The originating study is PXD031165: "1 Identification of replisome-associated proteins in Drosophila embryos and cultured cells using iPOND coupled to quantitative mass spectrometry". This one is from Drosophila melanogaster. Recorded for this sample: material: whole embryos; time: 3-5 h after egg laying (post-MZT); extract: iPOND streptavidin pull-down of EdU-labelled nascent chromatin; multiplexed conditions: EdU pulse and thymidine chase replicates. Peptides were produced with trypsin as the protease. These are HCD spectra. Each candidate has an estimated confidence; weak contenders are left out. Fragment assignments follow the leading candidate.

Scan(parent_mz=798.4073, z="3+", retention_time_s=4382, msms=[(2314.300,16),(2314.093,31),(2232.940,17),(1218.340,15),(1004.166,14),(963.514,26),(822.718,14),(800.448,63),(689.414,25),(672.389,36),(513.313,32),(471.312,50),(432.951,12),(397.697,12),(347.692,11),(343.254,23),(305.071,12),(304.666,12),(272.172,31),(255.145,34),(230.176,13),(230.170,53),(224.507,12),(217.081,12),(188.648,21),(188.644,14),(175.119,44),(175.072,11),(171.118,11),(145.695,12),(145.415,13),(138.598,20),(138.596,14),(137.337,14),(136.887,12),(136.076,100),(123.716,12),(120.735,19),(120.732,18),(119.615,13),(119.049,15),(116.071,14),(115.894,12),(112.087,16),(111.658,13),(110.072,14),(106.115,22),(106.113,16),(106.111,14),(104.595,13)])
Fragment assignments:
175.119 y1 +R
272.172 y2 +P
513.313 y4 +QI
343.254 b1 +[+229.1629]-L
471.312 b2 +Q
672.389 b4 +SN
800.448 b5 +Q
963.514 b6 +Y
255.145 y2-NH3
217.081 int. TD
112.087 immonium R-NH3
136.076 immonium Y
230.170 cleaved tag
First choice: [+229.1629]-LQSNQYVTATDSEVDQIPR - fairly high, 90%
Calculated mass: 2392.2073 Da
Explained intensity: 48%
Bond coverage: 8 of 18
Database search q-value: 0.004
Order taken from the database: S3-N4, V7-D15, Q16-I17